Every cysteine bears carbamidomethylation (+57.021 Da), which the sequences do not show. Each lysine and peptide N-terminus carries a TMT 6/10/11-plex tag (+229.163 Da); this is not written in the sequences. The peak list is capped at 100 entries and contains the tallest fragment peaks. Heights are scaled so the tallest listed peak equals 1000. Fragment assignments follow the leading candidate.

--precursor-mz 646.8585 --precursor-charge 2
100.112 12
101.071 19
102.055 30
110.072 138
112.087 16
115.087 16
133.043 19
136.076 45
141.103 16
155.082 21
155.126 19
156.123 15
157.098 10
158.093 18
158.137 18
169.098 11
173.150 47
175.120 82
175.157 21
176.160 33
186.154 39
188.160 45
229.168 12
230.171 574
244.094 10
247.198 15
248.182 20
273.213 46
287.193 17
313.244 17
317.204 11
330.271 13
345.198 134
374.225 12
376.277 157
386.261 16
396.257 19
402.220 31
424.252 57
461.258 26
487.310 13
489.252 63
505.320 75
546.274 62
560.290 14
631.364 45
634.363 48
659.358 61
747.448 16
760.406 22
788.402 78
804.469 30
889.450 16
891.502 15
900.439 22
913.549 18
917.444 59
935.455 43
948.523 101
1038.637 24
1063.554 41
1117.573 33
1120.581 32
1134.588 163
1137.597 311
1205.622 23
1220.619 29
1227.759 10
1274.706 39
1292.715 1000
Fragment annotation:
mz,ion
102.055,imm E
230.171,tag ion
317.204,a1
345.198,b1
374.225,y4 2+
376.277,y1
402.220,b2
461.258,a3
487.310,y2-H2O
489.252,b3
505.320,y2
546.274,b4
631.364,a5
634.363,y3
659.358,b5
747.448,y4
760.406,a6
788.402,b6
804.469,y5
889.450,a7
891.502,y6
917.444,b7
948.523,y7
1292.715,precursor
Best candidate: DGSGLEEK
Chance of being right: 0.99
Modified residues: only the fixed ones
Formula: C49[13C]8H95N11[15N]2O20
Theoretical neutral mass: 1291.7025 Da
Mass error: -0.1 ppm
Bond coverage: 7 of 7
Species: Homo sapiens
Residues the ladder does not order: none

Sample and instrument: The specimen is from Homo sapiens. Recorded for this sample: strain: iPSC line with NKX2-1 GFP and SFTPC tdTomato reporters; material: iPSC-derived alveolar epithelial type 2 cells; genotype: doxycycline-inducible KRAS G12D in AAVS1; extract: whole proteome; tmt mix: doxycycline vs vehicle. Digestion was done with trypsin. Data were collected on Q Exactive HF-X. Charge deconvolution was applied to those fragments whose charge was readable.